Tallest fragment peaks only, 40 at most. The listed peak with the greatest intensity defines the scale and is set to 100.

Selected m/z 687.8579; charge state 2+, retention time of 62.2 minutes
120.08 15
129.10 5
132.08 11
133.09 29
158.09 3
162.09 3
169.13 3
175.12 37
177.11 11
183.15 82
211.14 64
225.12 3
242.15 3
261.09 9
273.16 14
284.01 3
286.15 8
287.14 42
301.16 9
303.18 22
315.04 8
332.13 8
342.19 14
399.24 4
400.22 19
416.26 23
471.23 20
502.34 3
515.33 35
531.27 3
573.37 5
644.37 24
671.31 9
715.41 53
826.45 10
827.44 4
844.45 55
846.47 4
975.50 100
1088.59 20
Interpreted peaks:
120.08 → F immonium
158.09 → y1-NH3
162.09 → a1
175.12 → y1
183.15 → internal PL-CO
211.14 → internal PL
242.15 → internal LQ
261.09 → internal ME
286.15 → y2-NH3
287.14 → b2
303.18 → y2
332.13 → internal MEA
342.19 → internal PLM
399.24 → y3-NH3
400.22 → b3
416.26 → y3
471.23 → internal PLME
515.33 → y4
644.37 → y5
671.31 → internal PLMEAE
715.41 → y6
826.45 → y7-H2O
844.45 → y7
975.50 → y8
1088.59 → y9
Top candidate: [+42.0106]-FPLMEAEVLQR (prob. 0.99)
Mass error: -0.1 ppm | Explained intensity: 85% | Backbone bonds with an ion: 9 of 10 | Source protein: Kelch-like protein 22 (KLHL22, Q53GT1) | Residues: 246-256 | Species: Homo sapiens | Observed mass: 1373.701 Da

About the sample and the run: Derived from Homo sapiens. The peptides result from digestion with trypsin. Peptides were fragmented with HCD.